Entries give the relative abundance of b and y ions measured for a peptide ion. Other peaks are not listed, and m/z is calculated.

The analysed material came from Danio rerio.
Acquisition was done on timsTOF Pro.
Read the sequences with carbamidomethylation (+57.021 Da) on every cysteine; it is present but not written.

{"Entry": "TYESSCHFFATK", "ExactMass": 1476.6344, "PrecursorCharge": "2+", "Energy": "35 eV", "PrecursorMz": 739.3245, "ms2": [[248.160, 15, "y(2)"], [265.118, 47, "b(2)"], [319.198, 13, "y(3)"], [394.161, 100, "b(3)"], [466.266, 31, "y(4)"], [481.193, 41, "b(4)"], [568.225, 25, "b(5)"], [613.334, 25, "y(5)"], [728.256, 20, "b(6)"], [750.393, 29, "y(6)"], [865.315, 25, "b(7)"], [910.424, 24, "y(7)"], [997.456, 34, "y(8)"], [1012.383, 23, "b(8)"], [1084.488, 29, "y(9)"], [1159.451, 6, "b(9)"], [1213.531, 14, "y(10)"], [1230.488, 6, "b(10)"]]}

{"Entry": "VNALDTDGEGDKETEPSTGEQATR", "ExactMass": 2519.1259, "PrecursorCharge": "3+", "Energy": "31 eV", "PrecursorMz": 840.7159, "ms2": [[214.119, 19, "b(2)"], [276.167, 35, "y(2)"], [285.156, 18, "b(3)"], [347.204, 7, "y(3)"], [381.691, 28, "y(7)²⁺"], [398.240, 50, "b(4)"], [425.207, 20, "y(8)²⁺"], [473.733, 100, "y(9)²⁺"], [475.262, 12, "y(4)"], [513.267, 42, "b(5)"], [538.254, 29, "y(10)²⁺"], [588.778, 30, "y(11)²⁺"], [604.305, 6, "y(5)"], [614.314, 26, "b(6)"], [661.326, 17, "y(6)"], [672.799, 18, "b(13)²⁺"], [723.323, 12, "b(14)²⁺"], [729.341, 14, "b(7)"], [762.374, 15, "y(7)"], [774.860, 42, "y(14)²⁺"], [786.363, 13, "b(8)"], [787.844, 45, "b(15)²⁺"], [803.371, 29, "y(15)²⁺"], [836.371, 22, "b(16)²⁺"], [849.406, 12, "y(8)"], [867.892, 16, "y(16)²⁺"], [879.887, 23, "b(17)²⁺"], [896.403, 20, "y(17)²⁺"], [915.405, 11, "b(9)"], [930.411, 42, "b(18)²⁺"], [946.459, 14, "y(9)"], [953.917, 40, "y(18)²⁺"], [1004.440, 54, "y(19)²⁺"], [1061.954, 33, "y(20)²⁺"], [1075.501, 6, "y(10)"], [1118.496, 21, "y(21)²⁺"], [1122.991, 14, "b(22)²⁺"], [1154.015, 16, "y(22)²⁺"], [1176.549, 5, "y(11)"]]}

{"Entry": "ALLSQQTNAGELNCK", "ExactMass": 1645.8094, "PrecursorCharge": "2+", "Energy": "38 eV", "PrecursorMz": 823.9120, "ms2": [[298.213, 100, "b(3)"], [307.143, 78, "y(2)"], [385.245, 52, "b(4)"], [421.186, 39, "y(3)"], [513.303, 42, "b(5)"], [534.270, 45, "y(4)"], [641.362, 21, "b(6)"], [663.313, 65, "y(5)"], [720.334, 42, "y(6)"], [742.409, 10, "b(7)"], [791.372, 21, "y(7)"], [856.452, 20, "b(8)"], [905.415, 79, "y(8)"], [927.489, 9, "b(9)"], [984.511, 21, "b(10)"], [1006.462, 67, "y(9)"], [1113.553, 10, "b(11)"], [1134.521, 17, "y(10)"], [1262.579, 32, "y(11)"], [1349.611, 34, "y(12)"]]}

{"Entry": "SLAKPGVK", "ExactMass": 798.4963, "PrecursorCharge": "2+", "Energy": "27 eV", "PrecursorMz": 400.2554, "ms2": [[201.123, 2, "b(2)"], [246.181, 5, "y(2)"], [272.160, 11, "b(3)"], [303.203, 13, "y(3)"], [400.255, 100, "y(4)"], [497.308, 1, "b(5)"], [528.350, 13, "y(5)"], [554.330, 2, "b(6)"], [599.388, 31, "y(6)"], [653.398, 7, "b(7)"], [712.472, 6, "y(7)"]]}